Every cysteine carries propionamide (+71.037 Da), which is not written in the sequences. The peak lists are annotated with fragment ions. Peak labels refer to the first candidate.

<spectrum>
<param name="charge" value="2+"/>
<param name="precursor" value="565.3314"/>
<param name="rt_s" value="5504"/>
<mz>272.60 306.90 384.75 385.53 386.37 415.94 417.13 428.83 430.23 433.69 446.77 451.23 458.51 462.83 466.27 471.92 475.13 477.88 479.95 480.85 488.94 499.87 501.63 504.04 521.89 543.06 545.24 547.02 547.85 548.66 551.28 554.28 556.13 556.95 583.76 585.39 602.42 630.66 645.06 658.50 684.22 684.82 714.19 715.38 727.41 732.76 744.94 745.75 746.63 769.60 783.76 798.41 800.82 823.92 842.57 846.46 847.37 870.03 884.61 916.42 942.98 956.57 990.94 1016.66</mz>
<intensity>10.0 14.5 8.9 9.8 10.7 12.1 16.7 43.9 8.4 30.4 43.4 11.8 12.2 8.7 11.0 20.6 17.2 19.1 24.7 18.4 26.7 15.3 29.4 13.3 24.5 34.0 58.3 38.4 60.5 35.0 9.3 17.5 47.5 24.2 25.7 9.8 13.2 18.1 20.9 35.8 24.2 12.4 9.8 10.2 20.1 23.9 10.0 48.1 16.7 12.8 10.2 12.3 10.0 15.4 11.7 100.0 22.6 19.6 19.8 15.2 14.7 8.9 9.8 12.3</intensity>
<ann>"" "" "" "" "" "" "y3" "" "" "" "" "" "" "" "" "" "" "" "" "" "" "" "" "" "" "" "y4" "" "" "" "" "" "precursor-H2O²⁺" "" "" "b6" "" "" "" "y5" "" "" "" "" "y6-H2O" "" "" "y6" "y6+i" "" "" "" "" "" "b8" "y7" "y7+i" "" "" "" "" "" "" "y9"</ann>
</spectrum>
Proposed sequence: LGITSLQELR
Estimated confidence: almost certain, 99%
Not ruled out: nothing close
PTMs: none
Theoretical neutral mass: 1128.6503 Da
Share of listed intensity explained: 29%
Bond coverage: 7 of 9
Residues the ladder does not order: G2-I3, L9-R10

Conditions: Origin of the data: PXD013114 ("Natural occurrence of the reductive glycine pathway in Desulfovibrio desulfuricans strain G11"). The sample comes from Desulfovibrio falkowii. Experimental condition: strain: G11 (DSM 7057); material: cells; medium: heterotrophic (acetate/H2/CO2/sulphate); time: late exponential phase. The peptides result from digestion with trypsin. Data were collected with CID fragmentation on LTQ Orbitrap. Expect fragment mass errors of up to 0.5 m/z.